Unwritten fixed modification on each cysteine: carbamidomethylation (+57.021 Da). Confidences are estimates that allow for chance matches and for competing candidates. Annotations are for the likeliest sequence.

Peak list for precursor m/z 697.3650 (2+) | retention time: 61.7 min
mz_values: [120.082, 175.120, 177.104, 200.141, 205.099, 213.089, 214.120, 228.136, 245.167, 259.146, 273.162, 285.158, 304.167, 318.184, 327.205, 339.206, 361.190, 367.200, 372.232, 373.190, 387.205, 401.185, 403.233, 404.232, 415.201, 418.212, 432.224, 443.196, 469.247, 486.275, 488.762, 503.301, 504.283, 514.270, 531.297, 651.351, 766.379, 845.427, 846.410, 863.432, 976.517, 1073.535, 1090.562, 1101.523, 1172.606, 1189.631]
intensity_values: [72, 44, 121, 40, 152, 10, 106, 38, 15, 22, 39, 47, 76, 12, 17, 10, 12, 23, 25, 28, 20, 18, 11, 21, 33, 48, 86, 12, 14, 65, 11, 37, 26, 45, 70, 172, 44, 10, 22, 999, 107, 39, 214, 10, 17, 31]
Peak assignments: 175.12 -> y1; 403.23 -> y3; 504.28 -> y4; 651.35 -> y5; 766.38 -> y6; 863.43 -> y7; 432.22 -> y7(2+); 976.52 -> y8; 488.76 -> y8(2+); 1189.63 -> y10; 205.10 -> b2; 304.17 -> b3; 418.21 -> b4; 531.30 -> b5; 1090.56 -> b10; 486.28 -> y4-H2O; 845.43 -> y7-H2O; 846.41 -> y7-NH3; 1172.61 -> y10-NH3; 401.19 -> b4-NH3; 514.27 -> b5-NH3; 1073.54 -> b10-NH3; 177.10 -> a2; 503.30 -> a5; 200.14 -> internal NL-CO; 213.09 -> internal PD; 214.12 -> internal VN; 228.14 -> internal NL; 327.21 -> internal VNL; 361.19 -> internal FVN; 120.08 -> immonium F
Assignment: GFVNLPDFTVER [99%]
Calculated monoisotopic mass: 1392.7038 Da
Precursor error: +8.4 ppm
Neutral mass: 1392.715 Da
Residues whose order the peaks leave open: G1-F2

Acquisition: The material is from Homo sapiens. MS/MS fragmentation: HCD.